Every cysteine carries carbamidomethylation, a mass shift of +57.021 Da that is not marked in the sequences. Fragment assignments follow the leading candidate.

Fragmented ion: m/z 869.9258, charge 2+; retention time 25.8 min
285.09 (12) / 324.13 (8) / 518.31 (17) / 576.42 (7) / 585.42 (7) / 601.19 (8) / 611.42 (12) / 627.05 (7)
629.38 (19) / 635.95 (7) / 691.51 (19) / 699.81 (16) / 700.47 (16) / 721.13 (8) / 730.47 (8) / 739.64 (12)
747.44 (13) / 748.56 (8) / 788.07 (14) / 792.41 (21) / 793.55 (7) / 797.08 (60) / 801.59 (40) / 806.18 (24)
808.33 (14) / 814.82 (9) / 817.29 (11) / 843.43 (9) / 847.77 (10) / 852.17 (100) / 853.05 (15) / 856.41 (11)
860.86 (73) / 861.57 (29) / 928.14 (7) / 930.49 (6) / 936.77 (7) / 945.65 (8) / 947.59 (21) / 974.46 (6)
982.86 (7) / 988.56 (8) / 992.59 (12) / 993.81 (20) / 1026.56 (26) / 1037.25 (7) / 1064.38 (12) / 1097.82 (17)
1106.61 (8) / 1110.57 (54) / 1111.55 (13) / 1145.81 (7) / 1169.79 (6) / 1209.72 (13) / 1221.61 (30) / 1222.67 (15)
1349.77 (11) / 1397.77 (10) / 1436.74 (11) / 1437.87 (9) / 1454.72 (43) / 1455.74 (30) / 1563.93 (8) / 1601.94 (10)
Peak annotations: y4 at 518.31, y6 at 747.44, y8 at 947.59, y9 at 1110.57, y10 at 1209.72, y12 at 1397.77, y13 at 1454.72, y14 at 1601.94, y14++ at 801.59, b2 at 285.09, b6 at 629.38, b7 at 792.41, b9 at 992.59, b10 at 1106.61, b11 at 1221.61, b12 at 1349.77, b13++ at 739.64, b14++ at 797.08, y8-NH3 at 930.49, y13-H2O at 1436.74, b3-H2O at 324.13, b9-H2O at 974.46, b6-H2O or b11++ at 611.42, y6-NH3 or b13-H2O++ at 730.47, precursor-H2O++ at 860.86, y6 13C at 748.56, b7 13C at 793.55, y9 13C at 1111.55, b11 13C at 1222.67, y13-H2O 13C at 1437.87, y13 13C at 1455.74
Leading candidate: HFGSTVYTVNDKQDK (99%)
Mods: none; Chemical formula: C76H115N21O26; Monoisotopic mass: 1737.8322 Da; Error: +2.8 ppm; Species: Staphylococcus aureus; Observed mass: 1737.837 Da

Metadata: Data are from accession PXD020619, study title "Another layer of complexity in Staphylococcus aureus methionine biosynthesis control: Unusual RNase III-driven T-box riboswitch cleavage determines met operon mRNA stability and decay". Species of origin: Staphylococcus aureus subsp. aureus str. Newman. Sample conditions: strain: Newman; material: cells; medium: chemically defined medium without methionine; treatment: methionine addition after methionine deprivation; dose: 10 mM methionine; time: 240 min after methionine addition; method: Orbitrap Elite, label-free. The digesting enzyme was trypsin. Fragmented using CID. Fragment masses are of low resolution, good to about 0.5 m/z.